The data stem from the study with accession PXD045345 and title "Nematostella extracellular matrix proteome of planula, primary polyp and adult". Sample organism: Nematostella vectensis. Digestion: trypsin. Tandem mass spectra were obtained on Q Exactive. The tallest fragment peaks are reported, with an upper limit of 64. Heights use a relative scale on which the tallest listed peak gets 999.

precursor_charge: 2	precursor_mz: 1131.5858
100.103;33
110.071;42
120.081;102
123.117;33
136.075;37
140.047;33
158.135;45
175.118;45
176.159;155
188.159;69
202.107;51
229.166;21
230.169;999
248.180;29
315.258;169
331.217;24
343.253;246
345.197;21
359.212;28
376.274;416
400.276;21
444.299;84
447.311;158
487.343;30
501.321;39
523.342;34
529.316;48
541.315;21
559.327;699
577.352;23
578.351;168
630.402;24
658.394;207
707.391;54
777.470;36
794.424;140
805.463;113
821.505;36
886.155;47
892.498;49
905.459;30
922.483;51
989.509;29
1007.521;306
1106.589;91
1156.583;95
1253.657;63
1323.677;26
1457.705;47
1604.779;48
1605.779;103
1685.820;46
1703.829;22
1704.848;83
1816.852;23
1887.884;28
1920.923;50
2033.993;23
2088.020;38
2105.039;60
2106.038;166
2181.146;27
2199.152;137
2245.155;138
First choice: [+229.1629]-LTDVFSDVFSQSEMAK[+229.1629] (prob. 99%)
Calculated monoisotopic mass: 2261.1655 Da
Precursor mass error: -3.7 ppm
Share of listed intensity explained: 71%
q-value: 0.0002
From protein: Tim44-like domain-containing protein (NEMVEDRAFT_v1g41423, A7SUW6)
Residues whose order the peaks leave open: none
Peaks accounted for: 376.274: y1 | 447.311: y2 | 578.351: y3 | 707.391: y4 | 794.424: y5 | 922.483: y6 | 1156.583: y8 | 1457.705: y11 | 1604.779: y12 | 343.253: b1 | 444.299: b2 | 559.327: b3 | 658.394: b4 | 805.463: b5 | 892.498: b6 | 1007.521: b7 | 1106.589: b8 | 1253.657: b9 | 905.459: y6-17 | 1685.820: y13-18 | 541.315: b3-18 | 989.509: b7-18 | 315.258: a1 | 630.402: a4 | 777.470: a5 | 120.081: immonium F | 230.169: tag ion